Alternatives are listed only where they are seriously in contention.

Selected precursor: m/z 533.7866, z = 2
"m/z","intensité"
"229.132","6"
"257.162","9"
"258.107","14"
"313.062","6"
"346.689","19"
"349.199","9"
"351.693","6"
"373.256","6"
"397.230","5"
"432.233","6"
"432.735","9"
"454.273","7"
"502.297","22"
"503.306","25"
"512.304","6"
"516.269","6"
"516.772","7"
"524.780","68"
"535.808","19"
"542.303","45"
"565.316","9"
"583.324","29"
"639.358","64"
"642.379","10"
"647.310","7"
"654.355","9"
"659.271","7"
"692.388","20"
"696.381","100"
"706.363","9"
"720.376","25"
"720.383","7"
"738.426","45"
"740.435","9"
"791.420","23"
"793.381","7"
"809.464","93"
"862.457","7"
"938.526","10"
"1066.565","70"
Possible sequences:
  EQIGHEVVR | high, 99%
Modifications: none | Molecular formula: C45H75N15O15 | Monoisotopic mass: 1065.5567 Da | Explained intensity: 53% | Backbone bonds with an ion: 6 of 8 | From protein: LacI-family transcriptional regulator (CCNA_01699, A0A0H3CA26) | Position in protein: 294-302
Peaks accounted for:
- y_2-NH3, 257.162
- b_2, 258.107
- y_3, 373.256
- y_4, 502.297
- precursor-H2O++, 524.780
- y_5, 639.358
- y_6, 696.381
- b_7, 793.381
- y_7, 809.464
- precursor, 1066.565
Another precursor seems to contribute: RPVETHAAPVGAAAPR, 3+, precursor 533.96. Ions: y_6 542.303, b_5 583.324, b_6 720.376, y_8 738.426, b_7 791.420, b_8 862.457

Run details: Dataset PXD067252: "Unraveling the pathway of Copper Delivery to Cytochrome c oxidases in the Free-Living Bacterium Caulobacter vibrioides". The sample originates from Caulobacter vibrioides NA1000. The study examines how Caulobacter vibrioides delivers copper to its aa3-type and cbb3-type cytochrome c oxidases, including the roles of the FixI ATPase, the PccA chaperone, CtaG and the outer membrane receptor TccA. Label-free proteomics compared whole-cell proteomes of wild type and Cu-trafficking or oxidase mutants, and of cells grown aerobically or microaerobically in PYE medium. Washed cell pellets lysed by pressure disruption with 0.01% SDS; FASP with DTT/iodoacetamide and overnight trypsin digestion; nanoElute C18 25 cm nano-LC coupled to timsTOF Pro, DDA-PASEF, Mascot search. Conditions of this sample: strain: NA1000; material: whole cells. The protease used was trypsin. The experiment used timsTOF Pro as its mass spectrometer.